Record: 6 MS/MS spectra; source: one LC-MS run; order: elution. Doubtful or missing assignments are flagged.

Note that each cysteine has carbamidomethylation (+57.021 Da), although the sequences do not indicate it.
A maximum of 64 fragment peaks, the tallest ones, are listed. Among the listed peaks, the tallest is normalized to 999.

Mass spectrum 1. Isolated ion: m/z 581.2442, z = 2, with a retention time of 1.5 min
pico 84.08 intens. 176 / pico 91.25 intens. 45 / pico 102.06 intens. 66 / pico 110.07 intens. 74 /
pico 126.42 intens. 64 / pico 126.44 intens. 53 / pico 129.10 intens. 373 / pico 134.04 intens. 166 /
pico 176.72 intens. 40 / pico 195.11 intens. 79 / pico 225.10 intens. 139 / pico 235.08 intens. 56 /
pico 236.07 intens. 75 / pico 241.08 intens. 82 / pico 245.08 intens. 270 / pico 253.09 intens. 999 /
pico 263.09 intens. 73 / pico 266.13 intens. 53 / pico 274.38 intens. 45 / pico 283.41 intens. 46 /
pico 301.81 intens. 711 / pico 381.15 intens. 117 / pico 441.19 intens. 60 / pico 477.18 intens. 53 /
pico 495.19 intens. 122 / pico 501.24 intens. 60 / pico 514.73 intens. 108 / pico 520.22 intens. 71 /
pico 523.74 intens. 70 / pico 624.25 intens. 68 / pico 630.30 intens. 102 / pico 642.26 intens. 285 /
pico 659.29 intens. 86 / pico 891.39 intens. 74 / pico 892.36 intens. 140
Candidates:
  DHQNFKEED (firm)
Assigned peaks: 134.04 is y1, 263.09 is y2, 520.22 is y4, 523.74 is y8^2, 253.09 is b2, 381.15 is b3, 495.19 is b4, 642.26 is b5, 514.73 is b8^2, 245.08 is y2-H2O, 891.39 is y7-H2O, 892.36 is y7-NH3, 235.08 is b2-H2O, 477.18 is b4-H2O, 624.25 is b5-H2O, 441.19 is b7-H2O^2, 225.10 is a2, 84.08 is imm K-NH3, 102.06 is imm E, 110.07 is imm H

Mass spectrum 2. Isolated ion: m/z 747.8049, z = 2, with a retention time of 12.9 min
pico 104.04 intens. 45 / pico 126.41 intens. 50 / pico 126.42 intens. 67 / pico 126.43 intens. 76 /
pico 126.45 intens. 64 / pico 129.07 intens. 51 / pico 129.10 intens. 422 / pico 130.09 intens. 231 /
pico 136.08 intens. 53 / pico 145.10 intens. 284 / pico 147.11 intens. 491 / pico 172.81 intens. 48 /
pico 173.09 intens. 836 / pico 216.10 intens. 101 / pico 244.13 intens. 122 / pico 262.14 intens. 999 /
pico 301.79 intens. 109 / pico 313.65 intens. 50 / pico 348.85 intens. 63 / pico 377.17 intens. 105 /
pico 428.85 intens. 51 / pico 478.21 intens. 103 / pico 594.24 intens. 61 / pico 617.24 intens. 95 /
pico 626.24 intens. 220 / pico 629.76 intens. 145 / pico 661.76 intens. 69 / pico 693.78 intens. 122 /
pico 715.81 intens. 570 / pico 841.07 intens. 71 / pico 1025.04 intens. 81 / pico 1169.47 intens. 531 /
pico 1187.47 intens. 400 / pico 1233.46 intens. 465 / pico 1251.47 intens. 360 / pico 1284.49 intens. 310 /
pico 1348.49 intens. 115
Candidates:
  TAAPNEM(ox)TYTDDK, carrying a sodium ion in place of a proton (+21.982 Da) at an undetermined site (good)
Assigned peaks: 147.11 is y1, 262.14 is y2, 377.17 is y3, 478.21 is y4, 1251.47 is y10, 626.24 is y10^2, 661.76 is y11^2, 173.09 is b2, 244.13 is b3, 1233.46 is b11, 1348.49 is b12, 129.10 is y1-H2O, 130.09 is y1-NH3, 1187.47 is y10-CH4SO, 594.24 is y10-CH4SO^2, 617.24 is y10-H2O^2, 629.76 is y11-CH4SO^2, 1169.47 is b11-CH4SO, 1284.49 is b12-CH4SO, 145.10 is a2, 136.08 is imm Y

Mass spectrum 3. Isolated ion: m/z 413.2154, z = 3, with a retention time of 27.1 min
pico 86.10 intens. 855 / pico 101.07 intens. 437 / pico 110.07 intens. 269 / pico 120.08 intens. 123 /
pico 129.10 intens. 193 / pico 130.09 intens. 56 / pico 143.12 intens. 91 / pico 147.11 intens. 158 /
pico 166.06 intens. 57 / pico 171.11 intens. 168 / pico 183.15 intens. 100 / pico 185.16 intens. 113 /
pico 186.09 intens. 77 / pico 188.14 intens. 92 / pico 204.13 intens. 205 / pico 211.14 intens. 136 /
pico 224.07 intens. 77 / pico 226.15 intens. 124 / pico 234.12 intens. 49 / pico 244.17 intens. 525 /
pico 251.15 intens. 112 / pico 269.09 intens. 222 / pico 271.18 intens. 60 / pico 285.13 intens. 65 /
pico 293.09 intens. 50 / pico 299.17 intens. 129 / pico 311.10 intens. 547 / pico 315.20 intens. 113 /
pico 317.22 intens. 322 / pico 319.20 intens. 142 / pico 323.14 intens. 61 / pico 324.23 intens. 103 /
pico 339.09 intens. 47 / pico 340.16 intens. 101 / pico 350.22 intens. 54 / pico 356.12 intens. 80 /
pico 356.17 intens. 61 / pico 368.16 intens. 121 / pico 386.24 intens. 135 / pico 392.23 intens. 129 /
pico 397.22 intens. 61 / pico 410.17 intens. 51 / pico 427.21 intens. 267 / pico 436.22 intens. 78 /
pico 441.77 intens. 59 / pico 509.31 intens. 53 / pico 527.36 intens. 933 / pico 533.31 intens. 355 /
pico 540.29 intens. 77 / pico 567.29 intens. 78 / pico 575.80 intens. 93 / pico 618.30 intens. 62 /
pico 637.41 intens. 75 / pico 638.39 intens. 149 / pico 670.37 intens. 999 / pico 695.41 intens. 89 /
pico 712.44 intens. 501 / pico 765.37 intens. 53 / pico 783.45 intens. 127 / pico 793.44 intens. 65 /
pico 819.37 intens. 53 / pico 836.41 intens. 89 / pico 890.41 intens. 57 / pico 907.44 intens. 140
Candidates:
  SD(-h2o)GNVIHFAAPK (fair)
  S(-h2o)DGNVIHFAAPK (speculative)
Assigned peaks for the first candidate: 147.11 is y1, 244.17 is y2, 315.20 is y3, 386.24 is y4, 533.31 is y5, 670.37 is y6, 783.45 is y7, 392.23 is y7^2, 441.77 is y8^2, 575.80 is y11^2, 356.12 is b4, 129.10 is y1-H2O, 130.09 is y1-NH3, 226.15 is y2-H2O, 567.29 is y11-NH3^2, 224.07 is b3-H2O, 339.09 is b4-NH3, 269.09 is internal-D(-h2o)GN, 350.22 is internal-VIH, 356.17 is internal-HFA, 368.16 is internal-D(-h2o)GNV, 427.21 is internal-HFAA, 86.10 is imm L/I, 110.07 is imm H, 120.08 is imm F

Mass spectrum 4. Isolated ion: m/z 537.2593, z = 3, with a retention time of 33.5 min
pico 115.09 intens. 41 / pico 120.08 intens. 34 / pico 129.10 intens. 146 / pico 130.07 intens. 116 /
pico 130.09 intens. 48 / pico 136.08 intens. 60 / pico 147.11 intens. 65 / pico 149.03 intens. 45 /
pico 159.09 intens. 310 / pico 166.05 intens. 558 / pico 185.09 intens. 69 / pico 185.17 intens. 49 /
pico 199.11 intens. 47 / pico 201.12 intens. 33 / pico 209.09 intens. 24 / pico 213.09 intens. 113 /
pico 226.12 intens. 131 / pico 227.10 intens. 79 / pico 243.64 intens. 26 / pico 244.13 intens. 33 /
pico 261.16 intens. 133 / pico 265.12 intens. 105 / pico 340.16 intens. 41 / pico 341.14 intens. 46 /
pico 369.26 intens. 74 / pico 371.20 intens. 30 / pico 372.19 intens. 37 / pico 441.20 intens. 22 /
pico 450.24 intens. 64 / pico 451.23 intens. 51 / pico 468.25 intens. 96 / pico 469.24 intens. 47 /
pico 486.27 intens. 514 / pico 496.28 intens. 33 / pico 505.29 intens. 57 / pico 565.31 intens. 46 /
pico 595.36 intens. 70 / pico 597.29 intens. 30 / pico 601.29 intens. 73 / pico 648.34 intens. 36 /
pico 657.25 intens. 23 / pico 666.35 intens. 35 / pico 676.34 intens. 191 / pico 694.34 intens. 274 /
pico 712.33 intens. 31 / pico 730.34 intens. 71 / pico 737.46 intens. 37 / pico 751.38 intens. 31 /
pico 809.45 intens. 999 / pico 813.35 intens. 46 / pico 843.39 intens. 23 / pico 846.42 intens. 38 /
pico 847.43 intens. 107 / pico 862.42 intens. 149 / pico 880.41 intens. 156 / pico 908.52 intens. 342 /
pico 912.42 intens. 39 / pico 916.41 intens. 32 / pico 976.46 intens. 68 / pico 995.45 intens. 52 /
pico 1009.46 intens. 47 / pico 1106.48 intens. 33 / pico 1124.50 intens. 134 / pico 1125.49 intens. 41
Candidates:
  (+26)-EGVRPEWEDPQNK (good)
Assigned peaks: 147.11 is y1, 261.16 is y2, 486.27 is y4, 243.64 is y4^2, 601.29 is y5, 730.34 is y6, 916.41 is y7, 213.09 is b2, 468.25 is b4, 565.31 is b5, 694.34 is b6, 880.41 is b7, 1009.46 is b8, 1124.50 is b9, 129.10 is y1-H2O, 130.09 is y1-NH3, 244.13 is y2-NH3, 371.20 is y3-H2O, 372.19 is y3-NH3, 469.24 is y4-NH3, 712.33 is y6-H2O, 1125.49 is y9-NH3, 450.24 is b4-H2O, 451.23 is b4-NH3, 226.12 is b4-NH3^2, 676.34 is b6-H2O, 862.42 is b7-H2O, 1106.48 is b9-H2O, 185.09 is a2, 666.35 is a6, 199.11 is internal-PE-CO, 209.09 is internal-PE-H2O, 227.10 is internal-PE, 340.16 is internal-PQN, 341.14 is internal-DPQ, 657.25 is internal-PEWED, 159.09 is imm W

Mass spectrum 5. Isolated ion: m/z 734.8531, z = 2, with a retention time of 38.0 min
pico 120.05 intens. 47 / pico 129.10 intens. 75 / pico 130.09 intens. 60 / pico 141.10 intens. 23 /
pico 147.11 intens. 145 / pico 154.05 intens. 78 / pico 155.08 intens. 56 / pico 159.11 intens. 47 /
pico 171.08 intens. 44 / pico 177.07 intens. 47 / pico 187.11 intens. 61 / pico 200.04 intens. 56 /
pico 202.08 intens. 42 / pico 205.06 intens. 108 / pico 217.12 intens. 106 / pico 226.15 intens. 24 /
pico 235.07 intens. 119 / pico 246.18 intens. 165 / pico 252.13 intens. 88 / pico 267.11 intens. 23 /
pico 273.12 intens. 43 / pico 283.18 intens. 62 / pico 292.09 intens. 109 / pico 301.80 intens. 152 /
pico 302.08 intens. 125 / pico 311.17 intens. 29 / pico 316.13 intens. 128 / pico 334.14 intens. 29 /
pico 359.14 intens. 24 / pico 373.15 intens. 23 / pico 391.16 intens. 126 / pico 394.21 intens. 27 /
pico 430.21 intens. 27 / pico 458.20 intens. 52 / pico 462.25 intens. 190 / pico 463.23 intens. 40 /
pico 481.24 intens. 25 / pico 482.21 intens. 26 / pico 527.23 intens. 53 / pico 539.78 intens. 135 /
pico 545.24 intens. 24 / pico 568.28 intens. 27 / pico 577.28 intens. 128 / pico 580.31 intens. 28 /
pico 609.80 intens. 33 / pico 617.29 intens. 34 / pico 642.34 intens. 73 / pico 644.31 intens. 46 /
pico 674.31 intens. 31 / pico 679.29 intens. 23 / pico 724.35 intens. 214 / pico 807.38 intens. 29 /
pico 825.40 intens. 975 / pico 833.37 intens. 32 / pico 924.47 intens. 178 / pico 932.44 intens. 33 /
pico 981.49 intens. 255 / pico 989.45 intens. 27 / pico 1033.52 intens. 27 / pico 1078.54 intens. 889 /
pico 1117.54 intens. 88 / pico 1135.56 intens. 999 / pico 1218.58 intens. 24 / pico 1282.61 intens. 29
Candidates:
  VSM(ox)GPGVTFDSEVK (firm)
Assigned peaks: 147.11 is y1, 246.18 is y2, 462.25 is y4, 577.28 is y5, 724.35 is y6, 825.40 is y7, 924.47 is y8, 981.49 is y9, 1078.54 is y10, 539.78 is y10^2, 1135.56 is y11, 568.28 is y11^2, 1282.61 is y12, 187.11 is b2, 334.14 is b3, 391.16 is b4, 545.24 is b6, 644.31 is b7, 129.10 is y1-H2O, 130.09 is y1-NH3, 807.38 is y7-H2O, 1117.54 is y11-H2O, 316.13 is b3-H2O, 373.15 is b4-H2O, 481.24 is b6-CH4SO, 527.23 is b6-H2O, 580.31 is b7-CH4SO, 989.45 is b10-H2O, 159.11 is a2, 155.08 is internal-GP, 177.07 is internal-M(ox)G-CO, 205.06 is internal-M(ox)G, 235.07 is internal-SM(ox), 292.09 is internal-SM(ox)G, 311.17 is internal-GPGV, 359.14 is internal-M(ox)GPG, 617.29 is internal-PGVTFD

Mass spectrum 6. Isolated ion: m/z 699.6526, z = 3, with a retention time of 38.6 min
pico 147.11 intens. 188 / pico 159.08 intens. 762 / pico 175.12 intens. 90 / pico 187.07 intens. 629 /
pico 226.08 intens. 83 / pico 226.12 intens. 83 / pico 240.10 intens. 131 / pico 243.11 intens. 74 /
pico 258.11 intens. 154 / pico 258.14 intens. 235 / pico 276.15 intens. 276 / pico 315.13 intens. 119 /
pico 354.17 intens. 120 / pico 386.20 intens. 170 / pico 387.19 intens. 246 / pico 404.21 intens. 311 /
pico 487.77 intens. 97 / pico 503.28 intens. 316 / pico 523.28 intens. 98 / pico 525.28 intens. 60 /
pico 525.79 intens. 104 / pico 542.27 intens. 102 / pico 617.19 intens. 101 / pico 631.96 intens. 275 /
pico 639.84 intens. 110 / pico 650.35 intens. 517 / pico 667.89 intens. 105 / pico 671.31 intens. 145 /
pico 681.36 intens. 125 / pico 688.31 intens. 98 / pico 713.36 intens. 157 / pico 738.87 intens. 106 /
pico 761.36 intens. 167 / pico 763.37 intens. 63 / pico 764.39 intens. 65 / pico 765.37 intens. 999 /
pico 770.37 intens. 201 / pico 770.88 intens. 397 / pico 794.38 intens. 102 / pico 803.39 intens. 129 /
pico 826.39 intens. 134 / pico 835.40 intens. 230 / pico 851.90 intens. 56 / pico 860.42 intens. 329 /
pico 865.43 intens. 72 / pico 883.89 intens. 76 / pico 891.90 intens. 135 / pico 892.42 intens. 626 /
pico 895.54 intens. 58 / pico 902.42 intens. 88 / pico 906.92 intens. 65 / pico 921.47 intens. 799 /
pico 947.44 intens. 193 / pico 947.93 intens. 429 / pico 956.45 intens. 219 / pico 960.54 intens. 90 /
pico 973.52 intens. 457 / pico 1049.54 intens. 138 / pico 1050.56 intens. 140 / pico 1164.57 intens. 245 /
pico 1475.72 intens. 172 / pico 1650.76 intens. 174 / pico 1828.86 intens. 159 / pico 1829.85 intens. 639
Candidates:
  GEQNEDM(ox)LDKGVDFVQEK (fair)
Assigned peaks: 147.11 is y1, 276.15 is y2, 404.21 is y3, 503.28 is y4, 650.35 is y5, 765.37 is y6, 921.47 is y8, 525.28 is y9^2, 1164.57 is y10, 770.37 is y13^2, 891.90 is y15^2, 187.07 is b2, 315.13 is b3, 258.14 is y2-H2O, 386.20 is y3-H2O, 387.19 is y3-NH3, 761.36 is y13-H2O^2, 1650.76 is y14-H2O, 159.08 is a2, 240.10 is internal-EQ-H2O, 243.11 is internal-QN, 258.11 is internal-EQ

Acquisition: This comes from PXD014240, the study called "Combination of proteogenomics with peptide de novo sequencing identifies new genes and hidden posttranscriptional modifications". The sample was taken from Sordaria macrospora. Experimental condition: strain: R19027 (wild type); genotype: wild type; genome: PRJNA391581; material: mycelium; time: 7 days; medium: BMM liquid medium; method: trypsin digestion, pH 8. Enzyme used for proteolysis: trypsin.